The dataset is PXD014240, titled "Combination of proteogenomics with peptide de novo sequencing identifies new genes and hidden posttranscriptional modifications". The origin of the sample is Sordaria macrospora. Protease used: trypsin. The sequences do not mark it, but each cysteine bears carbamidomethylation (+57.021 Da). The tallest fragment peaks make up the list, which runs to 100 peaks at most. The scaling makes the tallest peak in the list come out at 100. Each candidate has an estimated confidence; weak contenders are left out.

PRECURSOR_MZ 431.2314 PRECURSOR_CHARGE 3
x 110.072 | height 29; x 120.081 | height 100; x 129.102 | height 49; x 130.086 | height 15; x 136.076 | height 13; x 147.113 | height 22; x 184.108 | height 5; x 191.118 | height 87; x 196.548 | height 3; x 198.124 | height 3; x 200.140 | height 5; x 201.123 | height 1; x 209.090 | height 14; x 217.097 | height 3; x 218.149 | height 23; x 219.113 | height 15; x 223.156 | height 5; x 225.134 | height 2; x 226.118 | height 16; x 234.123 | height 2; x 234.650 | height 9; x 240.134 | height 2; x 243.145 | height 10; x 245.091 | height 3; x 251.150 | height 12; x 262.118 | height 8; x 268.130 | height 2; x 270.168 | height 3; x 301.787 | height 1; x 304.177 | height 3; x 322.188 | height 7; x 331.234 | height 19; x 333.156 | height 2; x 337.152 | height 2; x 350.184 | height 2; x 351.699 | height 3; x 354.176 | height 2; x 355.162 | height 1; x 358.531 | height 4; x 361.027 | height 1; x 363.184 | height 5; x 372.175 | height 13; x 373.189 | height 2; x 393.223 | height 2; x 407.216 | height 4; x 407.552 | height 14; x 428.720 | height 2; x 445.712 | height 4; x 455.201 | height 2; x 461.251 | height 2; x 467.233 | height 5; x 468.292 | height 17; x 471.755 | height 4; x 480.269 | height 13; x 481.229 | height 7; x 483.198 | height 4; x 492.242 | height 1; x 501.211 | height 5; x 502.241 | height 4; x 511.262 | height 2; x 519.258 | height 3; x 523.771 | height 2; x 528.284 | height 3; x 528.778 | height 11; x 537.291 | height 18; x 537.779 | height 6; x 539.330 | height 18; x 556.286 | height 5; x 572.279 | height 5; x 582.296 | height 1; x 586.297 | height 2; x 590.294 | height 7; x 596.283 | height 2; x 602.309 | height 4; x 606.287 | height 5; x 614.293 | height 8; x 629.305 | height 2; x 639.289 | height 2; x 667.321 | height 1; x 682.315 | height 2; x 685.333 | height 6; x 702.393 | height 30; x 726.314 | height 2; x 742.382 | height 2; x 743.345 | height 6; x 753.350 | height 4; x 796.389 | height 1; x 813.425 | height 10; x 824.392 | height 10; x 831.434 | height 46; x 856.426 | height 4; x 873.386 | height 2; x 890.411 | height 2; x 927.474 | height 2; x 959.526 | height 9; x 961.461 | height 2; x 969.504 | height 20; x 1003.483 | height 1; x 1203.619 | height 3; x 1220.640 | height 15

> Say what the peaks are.
147.11: y1 +K
218.15: y2 +A
331.23: y3 +L
468.29: y4 +H
234.65: y4^2+
539.33: y5 +A
270.17: y5^2+
702.39: y6 +Y
351.70: y6^2+
831.43: y7 +E
959.53: y8 +K
480.27: y8^2+
537.29: y9^2+ +N
358.53: y9^3+
1220.64: y10 +F
407.55: y10^3+
219.11: b2 +AF
333.16: b3 +N
461.25: b4 +K
590.29: b5 +E
753.35: b6 +Y
824.39: b7 +A
481.23: b8^2+ +H
129.10: y1-18
130.09: y1-17
200.14: y2-18
201.12: y2-17
813.43: y7-18
407.22: y7-18^2+
471.76: y8-17^2+
528.28: y9-18^2+
528.78: y9-17^2+
1203.62: y10-17
602.31: y10-17^2+
572.28: b5-18
191.12: a2
223.16: internal HL-28
234.12: internal FN-28
243.15: internal NK
251.15: internal HL
262.12: internal FN
322.19: internal AHL
393.22: internal AHLA
492.24: internal KEYA
501.21: internal EYAH
519.26: internal FNKE
110.07: Imm-H
120.08: Imm-F
136.08: Imm-Y

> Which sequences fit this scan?
- AFNKEYAHLAK (0.99)